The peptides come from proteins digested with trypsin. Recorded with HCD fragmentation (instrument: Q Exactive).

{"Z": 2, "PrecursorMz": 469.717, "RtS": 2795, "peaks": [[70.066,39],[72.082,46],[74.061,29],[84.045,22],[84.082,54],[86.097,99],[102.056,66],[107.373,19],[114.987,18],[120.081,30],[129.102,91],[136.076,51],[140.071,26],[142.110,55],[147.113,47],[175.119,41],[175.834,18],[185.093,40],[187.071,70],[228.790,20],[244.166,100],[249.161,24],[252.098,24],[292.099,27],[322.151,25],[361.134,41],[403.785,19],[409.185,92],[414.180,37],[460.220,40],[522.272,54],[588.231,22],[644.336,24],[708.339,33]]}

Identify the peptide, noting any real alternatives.
- ETGEISM[Oxidation]R (confidence 99%)

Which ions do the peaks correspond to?
74.061 [Imm-T], 84.045 [Imm-E-H2O], 86.097 [Imm-L/I], 102.056 [a1], 175.119 [y1], 322.151 [y2], 409.185 [y3], 522.272 [y4], 644.336 [y6-CH4SO], 708.339 [y6]

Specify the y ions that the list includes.
y1, y2, y3, y4 and y6.

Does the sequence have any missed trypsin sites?
The peptide contains none.

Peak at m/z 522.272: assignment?
Assignment for m/z 522.272: y4, i.e. the last 4 residues (ISMR), charge 1+.